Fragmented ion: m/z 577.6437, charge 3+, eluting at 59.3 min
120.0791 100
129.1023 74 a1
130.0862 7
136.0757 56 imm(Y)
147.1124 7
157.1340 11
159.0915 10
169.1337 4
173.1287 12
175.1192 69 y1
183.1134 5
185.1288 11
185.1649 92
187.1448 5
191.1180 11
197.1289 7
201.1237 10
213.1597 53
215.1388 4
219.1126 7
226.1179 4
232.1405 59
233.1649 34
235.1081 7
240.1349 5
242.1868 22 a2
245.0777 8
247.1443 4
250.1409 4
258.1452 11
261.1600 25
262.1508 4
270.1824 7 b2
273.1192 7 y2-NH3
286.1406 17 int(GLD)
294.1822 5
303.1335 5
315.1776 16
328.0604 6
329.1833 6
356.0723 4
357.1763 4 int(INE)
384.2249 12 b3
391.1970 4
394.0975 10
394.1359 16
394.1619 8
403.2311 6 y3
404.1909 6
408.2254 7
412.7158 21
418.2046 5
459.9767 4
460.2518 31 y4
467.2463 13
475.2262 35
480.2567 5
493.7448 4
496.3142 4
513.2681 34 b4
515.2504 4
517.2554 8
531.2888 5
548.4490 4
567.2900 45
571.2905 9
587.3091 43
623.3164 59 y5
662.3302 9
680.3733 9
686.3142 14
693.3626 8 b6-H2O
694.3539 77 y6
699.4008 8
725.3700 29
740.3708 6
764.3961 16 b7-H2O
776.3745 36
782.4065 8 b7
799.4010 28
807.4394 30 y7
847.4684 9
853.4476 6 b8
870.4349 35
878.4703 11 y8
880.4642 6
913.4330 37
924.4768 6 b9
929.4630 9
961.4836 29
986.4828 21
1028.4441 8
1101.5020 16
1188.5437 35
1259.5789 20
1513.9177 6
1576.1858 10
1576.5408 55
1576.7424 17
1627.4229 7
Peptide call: (cam)-VINEPTAAALAYGLDR (70%)
Measured neutral mass: 1729.909 Da

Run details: The sample derives from Schistosoma mansoni. Experimental condition: material: esophageal fragment; time: adult, 45 days after mouse infection. Cleaved with trypsin.